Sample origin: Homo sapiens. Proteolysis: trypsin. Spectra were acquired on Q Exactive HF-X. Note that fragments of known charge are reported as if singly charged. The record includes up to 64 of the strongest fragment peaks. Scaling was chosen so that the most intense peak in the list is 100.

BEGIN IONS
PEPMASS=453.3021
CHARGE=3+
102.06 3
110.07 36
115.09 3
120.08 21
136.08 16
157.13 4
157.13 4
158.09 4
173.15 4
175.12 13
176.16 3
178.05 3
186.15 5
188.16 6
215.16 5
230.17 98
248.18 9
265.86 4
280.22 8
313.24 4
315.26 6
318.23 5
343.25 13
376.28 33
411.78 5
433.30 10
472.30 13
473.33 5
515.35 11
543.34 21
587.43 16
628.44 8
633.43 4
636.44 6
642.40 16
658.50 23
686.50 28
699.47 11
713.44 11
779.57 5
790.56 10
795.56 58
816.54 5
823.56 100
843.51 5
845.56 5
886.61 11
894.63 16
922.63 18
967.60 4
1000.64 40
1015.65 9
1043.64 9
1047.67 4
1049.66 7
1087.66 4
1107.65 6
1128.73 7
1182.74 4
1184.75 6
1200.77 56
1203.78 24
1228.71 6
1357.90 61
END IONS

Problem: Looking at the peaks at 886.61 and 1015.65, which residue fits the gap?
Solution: The two peaks differ by 129.04; this matches glutamate (E), residue mass 129.04.

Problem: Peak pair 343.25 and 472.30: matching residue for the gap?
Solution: Between the peaks lies a gap of 129.05, matching glutamate (E), for which the residue mass is 129.04.

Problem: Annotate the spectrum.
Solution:
ion	m/z
imm(E)	102.06
tag ion	230.17
a1	315.26
b1	343.25
y1	376.28
b2	472.30
y2-NH3	515.35
b3	543.34
y3-NH3	628.44
b4	642.40
y4-NH3	699.47
b5	713.44
y6	886.61
y7	1015.65
p	1357.90

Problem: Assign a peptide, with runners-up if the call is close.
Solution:
1. [TMT6plex]-LEAVALRK[TMT6plex], probability 99%

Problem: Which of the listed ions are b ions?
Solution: b1, b2, b3, b4 and b5.